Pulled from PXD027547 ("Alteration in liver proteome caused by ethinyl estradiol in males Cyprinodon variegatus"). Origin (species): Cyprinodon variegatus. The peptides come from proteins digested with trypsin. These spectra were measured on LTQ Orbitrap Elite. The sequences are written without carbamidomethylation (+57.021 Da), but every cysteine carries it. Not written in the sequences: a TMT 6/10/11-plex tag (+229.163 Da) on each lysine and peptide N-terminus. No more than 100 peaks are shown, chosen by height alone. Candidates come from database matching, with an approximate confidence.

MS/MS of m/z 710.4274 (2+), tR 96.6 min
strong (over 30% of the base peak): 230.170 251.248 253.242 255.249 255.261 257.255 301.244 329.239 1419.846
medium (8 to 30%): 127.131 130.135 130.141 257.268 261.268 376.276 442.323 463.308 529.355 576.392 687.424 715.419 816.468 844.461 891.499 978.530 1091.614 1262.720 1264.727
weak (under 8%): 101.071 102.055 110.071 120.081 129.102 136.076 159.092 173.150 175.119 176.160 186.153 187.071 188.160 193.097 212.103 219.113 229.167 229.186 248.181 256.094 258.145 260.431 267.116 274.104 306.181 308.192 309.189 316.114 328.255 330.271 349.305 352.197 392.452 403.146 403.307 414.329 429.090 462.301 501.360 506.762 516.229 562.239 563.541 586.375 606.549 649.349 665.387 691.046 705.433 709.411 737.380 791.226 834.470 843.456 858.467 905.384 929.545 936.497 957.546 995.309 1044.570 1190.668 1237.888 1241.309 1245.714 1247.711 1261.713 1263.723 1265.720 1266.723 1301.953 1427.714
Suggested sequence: VLSGEEISK
Match probability: 0.99
Other contenders: none close
Mods: only the fixed ones
Molecular formula: C57[13C]8H112N12[15N]2O20
Monoisotopic mass: 1418.8386 Da
Mass error: +1.1 ppm
Share of listed intensity explained: 47%
Bonds covered: 8 of 8
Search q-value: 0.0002
Order not fixed by the main ion series: none
Assignments: 230.17 (cleaved tag); 329.24 (b1); 1419.85 (prec); 301.24 (a1); 127.13 (reporter ion); 844.46 (b6); 463.31 (y2); 130.14 (reporter ion); 1091.61 (y8); 442.32 (b2); 978.53 (y7); 130.14 (reporter ion); 376.28 (y1); 715.42 (b5); 529.36 (b3); 576.39 (y3); 816.47 (y5-H2O); 687.42 (y4-H2O); 891.50 (y6); 957.55 (b7); 705.43 (y4); 586.38 (b4); 501.36 (a3); 403.15 (int SGEE); 929.55 (a7); 414.33 (a2); 1044.57 (b8); 274.10 (int SGE); 834.47 (y5); 316.11 (int GEE); 102.06 (E immonium); 258.15 (int LSG); 256.09 (int SGE-H2O)